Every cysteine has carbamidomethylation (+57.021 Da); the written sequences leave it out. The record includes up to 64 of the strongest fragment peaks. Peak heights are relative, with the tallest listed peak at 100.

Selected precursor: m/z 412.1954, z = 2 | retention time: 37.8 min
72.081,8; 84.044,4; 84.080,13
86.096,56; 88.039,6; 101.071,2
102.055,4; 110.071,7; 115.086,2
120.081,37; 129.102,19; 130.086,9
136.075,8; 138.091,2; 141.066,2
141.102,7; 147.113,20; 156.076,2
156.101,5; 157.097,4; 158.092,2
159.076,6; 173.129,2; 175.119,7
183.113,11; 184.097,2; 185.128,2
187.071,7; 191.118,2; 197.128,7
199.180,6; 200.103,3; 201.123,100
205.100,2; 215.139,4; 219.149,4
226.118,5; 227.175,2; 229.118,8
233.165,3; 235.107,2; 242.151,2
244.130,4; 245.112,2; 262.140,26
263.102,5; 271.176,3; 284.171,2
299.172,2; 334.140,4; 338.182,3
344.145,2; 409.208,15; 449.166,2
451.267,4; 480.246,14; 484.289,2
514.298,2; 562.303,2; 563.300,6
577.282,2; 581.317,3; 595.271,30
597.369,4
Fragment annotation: {"y1": 147.11, "y2": 262.14, "y3": 409.21, "y4": 480.25, "y5": 595.27, "b2": 229.12, "b3": 344.15, "y1-H2O": 129.10, "y1-NH3": 130.09, "y2-H2O": 244.13, "y2-NH3": 245.11, "a1": 88.04, "a2": 201.12, "internal DA-CO": 159.08, "internal DA": 187.07, "internal FD-CO": 235.11, "internal FD": 263.10, "internal DAF": 334.14, "internal DAFD": 449.17, "imm(K-NH3)": 84.08, "imm(L/I)": 86.10, "imm(F)": 120.08}
Peptide candidates:
1. DLDAFDK (very high, 99%)
Modifications: none; Formula: C36H54N8O14; Monoisotopic mass: 822.3759 Da; Precursor mass error: +0.4 ppm; Backbone bonds with an ion: 5 of 6; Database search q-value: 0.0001; Protein match: P-type Cu(+) transporter (PMCAA1, A0A125YSP6); Location: 1342-1348; Protein's organism: Toxoplasma gondii; Precursor neutral mass: 822.376 Da; Stretches of unproven order: D1-L2

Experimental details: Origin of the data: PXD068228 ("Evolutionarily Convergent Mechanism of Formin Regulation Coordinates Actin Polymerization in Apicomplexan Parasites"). Sample origin: Toxoplasma gondii ME49. Proteins were digested with trypsin. The experiment used Orbitrap Eclipse as its mass spectrometer.